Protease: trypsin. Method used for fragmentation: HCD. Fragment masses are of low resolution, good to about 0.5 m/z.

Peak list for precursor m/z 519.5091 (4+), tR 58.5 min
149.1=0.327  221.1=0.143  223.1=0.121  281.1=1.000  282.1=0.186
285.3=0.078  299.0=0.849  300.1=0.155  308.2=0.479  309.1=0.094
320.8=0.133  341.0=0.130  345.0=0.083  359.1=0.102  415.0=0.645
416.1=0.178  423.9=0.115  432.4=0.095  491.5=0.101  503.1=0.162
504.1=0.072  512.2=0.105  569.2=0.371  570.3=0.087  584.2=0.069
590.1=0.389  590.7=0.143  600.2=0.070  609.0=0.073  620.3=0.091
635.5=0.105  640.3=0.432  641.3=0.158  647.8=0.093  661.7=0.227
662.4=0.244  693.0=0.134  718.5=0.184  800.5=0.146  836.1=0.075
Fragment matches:
y3: 415.0
y4: 512.2
y5: 569.2
y5^2: 285.3
y6: 640.3
y6^2: 320.8
y11^2: 635.5
y11^3: 423.9
y12^2: 693.0
y15^2: 800.5
y16^2: 836.1
y17^3: 590.1
b2: 308.2
b6: 620.3
b12^2: 661.7
b13^2: 718.5
b17^3: 600.2
y3+i: 416.1
y5+i: 570.3
y6+i: 641.3
Top hit: [+57.0215]-LHPASGADSKDWLAGPHMK - tentative, 40% or LH[+57.0215]PASGADSKDWLAGPHMK - speculative, 35%
Measured neutral mass: 2074.007 Da